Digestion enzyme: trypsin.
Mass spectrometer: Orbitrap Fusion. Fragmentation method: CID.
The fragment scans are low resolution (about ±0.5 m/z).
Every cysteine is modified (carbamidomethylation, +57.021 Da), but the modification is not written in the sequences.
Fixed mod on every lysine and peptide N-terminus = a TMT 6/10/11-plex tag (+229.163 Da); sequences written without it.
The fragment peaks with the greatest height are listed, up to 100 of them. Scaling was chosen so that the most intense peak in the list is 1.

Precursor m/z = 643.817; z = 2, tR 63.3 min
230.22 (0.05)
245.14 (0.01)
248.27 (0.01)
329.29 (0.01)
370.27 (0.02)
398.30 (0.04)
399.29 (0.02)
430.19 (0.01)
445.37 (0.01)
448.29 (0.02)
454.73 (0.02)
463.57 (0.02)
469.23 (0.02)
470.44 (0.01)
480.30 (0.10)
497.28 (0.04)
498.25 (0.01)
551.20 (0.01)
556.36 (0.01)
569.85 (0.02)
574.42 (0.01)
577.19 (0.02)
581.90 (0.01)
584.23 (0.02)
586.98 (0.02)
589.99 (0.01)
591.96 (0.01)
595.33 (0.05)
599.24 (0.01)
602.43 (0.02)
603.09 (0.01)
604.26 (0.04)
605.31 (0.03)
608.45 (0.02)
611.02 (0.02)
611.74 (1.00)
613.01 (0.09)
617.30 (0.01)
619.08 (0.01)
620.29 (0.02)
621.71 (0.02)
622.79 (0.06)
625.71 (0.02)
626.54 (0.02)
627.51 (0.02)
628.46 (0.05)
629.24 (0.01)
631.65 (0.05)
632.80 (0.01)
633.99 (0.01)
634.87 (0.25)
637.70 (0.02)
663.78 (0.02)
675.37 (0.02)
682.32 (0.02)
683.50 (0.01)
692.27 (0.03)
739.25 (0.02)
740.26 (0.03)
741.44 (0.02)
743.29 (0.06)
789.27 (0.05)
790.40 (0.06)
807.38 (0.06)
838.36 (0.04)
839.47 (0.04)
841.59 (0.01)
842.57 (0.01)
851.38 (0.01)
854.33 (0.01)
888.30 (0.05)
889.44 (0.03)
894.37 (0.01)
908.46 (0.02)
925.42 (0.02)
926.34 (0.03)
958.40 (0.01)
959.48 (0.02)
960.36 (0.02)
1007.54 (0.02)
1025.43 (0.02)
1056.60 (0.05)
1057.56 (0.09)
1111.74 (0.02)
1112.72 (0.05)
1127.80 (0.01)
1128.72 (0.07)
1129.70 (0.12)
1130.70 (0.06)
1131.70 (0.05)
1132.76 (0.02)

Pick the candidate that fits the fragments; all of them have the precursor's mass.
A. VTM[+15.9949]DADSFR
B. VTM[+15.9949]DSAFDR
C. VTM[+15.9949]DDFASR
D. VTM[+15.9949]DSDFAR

The answer is C.

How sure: confident
Peak assignments: 480.30 y4; 595.33 y5; 634.87 precursor-H2O²⁺; 789.27 b5-H2O; 807.38 b5; 1025.43 b7; 1112.72 b8